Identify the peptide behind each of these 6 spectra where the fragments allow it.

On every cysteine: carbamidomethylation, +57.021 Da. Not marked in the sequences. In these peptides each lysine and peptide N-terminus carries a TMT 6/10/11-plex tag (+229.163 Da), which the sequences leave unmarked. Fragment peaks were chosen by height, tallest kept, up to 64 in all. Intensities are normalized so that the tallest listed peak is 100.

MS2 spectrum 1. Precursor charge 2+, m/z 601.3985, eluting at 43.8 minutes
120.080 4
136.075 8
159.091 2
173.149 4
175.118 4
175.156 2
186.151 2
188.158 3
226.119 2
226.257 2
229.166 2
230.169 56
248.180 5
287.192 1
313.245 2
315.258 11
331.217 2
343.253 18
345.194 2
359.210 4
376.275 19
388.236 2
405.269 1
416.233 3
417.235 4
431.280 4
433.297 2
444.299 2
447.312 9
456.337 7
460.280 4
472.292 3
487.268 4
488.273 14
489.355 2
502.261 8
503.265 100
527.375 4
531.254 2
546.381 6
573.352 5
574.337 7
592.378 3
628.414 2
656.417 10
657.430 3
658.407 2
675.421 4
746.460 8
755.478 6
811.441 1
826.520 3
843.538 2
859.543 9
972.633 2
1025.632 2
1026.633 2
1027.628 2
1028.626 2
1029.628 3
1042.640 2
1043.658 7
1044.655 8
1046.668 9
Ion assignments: 376.28 = y1 +K; 433.30 = y2 +G; 546.38 = y3 +L; 675.42 = y4 +E; 746.46 = y5 +A; 859.54 = y6 +I; 343.25 = b1 +L; 456.34 = b2 +I; 527.38 = b3 +A; 656.42 = b4 +E; 826.52 = b6 +LG; 315.26 = a1; 230.17 = whole tag
Best match: LIAELGK 85%

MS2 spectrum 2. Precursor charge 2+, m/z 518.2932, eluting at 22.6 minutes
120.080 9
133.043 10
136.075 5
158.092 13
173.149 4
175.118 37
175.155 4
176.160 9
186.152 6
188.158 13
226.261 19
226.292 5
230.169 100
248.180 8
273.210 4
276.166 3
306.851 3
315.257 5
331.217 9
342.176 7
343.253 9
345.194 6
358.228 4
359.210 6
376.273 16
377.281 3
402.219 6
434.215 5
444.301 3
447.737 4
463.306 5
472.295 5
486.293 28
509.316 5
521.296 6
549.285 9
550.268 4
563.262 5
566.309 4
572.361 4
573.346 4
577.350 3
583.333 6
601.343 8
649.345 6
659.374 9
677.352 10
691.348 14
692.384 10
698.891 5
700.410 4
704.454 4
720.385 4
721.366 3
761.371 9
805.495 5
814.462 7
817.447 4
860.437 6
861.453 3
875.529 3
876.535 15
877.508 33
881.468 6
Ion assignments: none made
Best match: none found

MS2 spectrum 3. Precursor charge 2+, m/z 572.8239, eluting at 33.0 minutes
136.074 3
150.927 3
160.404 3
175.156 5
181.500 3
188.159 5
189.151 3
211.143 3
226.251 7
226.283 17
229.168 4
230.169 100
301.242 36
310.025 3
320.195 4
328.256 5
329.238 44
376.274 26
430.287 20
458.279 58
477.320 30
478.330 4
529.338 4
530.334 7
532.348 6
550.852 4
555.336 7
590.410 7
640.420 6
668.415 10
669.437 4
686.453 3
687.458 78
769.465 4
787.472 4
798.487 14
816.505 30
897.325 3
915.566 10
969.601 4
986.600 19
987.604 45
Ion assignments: none made
Best match: no confident match

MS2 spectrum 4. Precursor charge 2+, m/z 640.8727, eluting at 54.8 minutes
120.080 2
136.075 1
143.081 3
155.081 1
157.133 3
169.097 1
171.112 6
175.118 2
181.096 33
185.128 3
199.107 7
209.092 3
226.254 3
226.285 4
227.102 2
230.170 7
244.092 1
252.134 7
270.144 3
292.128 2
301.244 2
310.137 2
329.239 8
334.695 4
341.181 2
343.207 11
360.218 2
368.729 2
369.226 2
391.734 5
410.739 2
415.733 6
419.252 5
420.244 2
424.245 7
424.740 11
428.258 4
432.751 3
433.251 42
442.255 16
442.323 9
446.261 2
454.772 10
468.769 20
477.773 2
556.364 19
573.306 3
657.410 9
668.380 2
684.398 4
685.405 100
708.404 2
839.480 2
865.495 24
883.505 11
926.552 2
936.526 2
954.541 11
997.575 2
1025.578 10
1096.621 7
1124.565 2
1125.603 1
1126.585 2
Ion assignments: none made
Best match: unidentified

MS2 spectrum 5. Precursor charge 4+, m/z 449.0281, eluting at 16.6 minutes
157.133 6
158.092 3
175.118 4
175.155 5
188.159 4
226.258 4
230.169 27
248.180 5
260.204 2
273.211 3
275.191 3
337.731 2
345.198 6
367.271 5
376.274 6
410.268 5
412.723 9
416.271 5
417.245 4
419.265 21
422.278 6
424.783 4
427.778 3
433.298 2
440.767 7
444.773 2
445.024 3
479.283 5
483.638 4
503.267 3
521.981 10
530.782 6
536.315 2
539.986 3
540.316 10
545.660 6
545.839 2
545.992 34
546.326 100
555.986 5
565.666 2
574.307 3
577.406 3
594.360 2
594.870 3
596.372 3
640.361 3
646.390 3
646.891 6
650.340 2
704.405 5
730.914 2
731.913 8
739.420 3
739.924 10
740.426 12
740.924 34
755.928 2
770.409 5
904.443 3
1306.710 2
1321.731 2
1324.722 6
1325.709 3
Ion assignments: 376.27 = y1 +K; 367.27 = y2^2 +K; 424.78 = y3^2 +D; 546.33 = y5^2 +NE; 483.64 = y6^3 +K; 345.20 = b1 +D; 530.78 = b5^2; 416.27 = y3-NH3^2; 444.77 = parent-NH3^4; 230.17 = whole tag; 445.02 = parent-NH3^4 13C
Best match: DKNEDKK 80%

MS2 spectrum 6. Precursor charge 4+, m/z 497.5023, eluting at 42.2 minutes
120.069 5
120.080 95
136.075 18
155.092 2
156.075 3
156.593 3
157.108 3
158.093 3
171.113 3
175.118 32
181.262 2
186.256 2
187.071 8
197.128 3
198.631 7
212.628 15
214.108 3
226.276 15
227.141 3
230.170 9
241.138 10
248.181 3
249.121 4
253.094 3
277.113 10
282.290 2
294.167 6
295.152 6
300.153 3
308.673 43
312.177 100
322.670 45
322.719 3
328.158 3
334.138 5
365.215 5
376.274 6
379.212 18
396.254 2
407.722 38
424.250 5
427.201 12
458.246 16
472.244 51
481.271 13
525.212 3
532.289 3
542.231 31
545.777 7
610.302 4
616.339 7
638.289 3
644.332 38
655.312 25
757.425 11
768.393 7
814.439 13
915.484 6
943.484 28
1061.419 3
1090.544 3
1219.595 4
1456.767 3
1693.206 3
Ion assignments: none made
Best match: no peptide assigned

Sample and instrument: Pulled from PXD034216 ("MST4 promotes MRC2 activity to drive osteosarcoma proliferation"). Taxonomy: Homo sapiens. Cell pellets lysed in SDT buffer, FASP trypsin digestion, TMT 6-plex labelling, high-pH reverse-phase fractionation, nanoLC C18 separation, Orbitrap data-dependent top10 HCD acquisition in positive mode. Experimental condition: strain: SaOS-2; material: osteosarcoma cells; tmt mix: MST4 overexpression and empty vector control, three replicates each. The protease used was trypsin. Instrument: Orbitrap Fusion; fragmentation: HCD.